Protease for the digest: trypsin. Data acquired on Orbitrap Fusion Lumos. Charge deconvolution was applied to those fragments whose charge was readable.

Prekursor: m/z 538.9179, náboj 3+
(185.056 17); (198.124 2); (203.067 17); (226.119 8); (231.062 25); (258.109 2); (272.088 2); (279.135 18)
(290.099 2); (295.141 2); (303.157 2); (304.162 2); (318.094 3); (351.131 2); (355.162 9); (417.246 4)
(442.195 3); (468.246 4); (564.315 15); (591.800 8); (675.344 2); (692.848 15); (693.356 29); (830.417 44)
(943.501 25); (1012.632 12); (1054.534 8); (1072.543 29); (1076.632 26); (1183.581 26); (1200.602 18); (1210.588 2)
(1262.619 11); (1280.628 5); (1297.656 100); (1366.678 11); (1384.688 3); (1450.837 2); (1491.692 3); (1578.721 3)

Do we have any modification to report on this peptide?
No modifications to list.

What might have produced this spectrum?
DDSPQEIHEFLER
P(correct): 0.99

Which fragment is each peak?
| m/z | ion |
|---|---|
| 1297.656 | y10+ |
| 830.417 | y6+ |
| 1072.543 | y8+ |
| 693.356 | y5+ |
| 1183.581 | y9-NH3+ |
| 943.501 | y7+ |
| 231.062 | b2+ |
| 1200.602 | y9+ |
| 203.067 | a2+ |
| 692.848 | y11++ |
| 564.315 | y4+ |
| 1366.678 | y11-H2O+ |
| 355.162 | int(PQE) |
| 226.119 | int(PQ) |
| 591.800 | y9-H2O++ |
| 1054.534 | y8-H2O+ |
| 1280.628 | y10-NH3+ |
| 417.246 | y3+ |
| 468.246 | int(PQEI) |
| 1384.688 | y11+ |
| 442.195 | int(SPQE) |
| 318.094 | b3+ |
| 198.124 | int(PQ-CO) |
| 304.162 | y2+ |
| 675.344 | y5-H2O+ |
| 290.099 | a3+ |
| 258.109 | int(QE) |